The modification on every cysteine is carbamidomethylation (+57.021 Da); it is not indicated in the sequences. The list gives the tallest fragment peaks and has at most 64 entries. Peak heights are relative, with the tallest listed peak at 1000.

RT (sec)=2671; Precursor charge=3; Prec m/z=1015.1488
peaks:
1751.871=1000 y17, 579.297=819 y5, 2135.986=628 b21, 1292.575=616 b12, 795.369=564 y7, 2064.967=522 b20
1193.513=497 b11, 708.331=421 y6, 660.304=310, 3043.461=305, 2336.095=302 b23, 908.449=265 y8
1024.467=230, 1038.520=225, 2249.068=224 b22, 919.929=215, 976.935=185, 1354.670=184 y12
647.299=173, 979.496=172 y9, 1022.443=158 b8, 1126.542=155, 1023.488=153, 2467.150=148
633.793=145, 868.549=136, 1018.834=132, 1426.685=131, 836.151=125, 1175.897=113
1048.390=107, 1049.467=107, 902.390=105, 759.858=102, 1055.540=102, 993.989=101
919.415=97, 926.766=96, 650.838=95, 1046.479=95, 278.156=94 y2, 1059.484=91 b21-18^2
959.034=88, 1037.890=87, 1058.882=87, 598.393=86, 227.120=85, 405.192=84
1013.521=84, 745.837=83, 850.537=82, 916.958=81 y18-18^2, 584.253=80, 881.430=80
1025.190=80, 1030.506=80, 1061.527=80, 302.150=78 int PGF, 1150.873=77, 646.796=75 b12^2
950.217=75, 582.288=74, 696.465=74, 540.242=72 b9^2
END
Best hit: LAYHCDYVGGGVPAGTAFDLALSEPGFMK
Estimated confidence: 90%
Formula: C138H203N33O41S2
Calculated mass: 3042.4256 Da
Bond coverage: 11 of 28
Protein match: Uncharacterized protein (CCNA_03082, A0A0H3CDW3)
Location: 134-162
Taxon: Caulobacter vibrioides
Neutral mass: 3042.425 Da
Stretches of unproven order: L1-V8, P13-A17, F18-L20, P25-F27, M28-K29

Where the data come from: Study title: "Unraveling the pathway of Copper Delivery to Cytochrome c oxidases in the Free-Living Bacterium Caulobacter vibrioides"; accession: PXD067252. The material is from Caulobacter vibrioides NA1000. Proteins were cut into peptides with trypsin. Run on timsTOF Pro.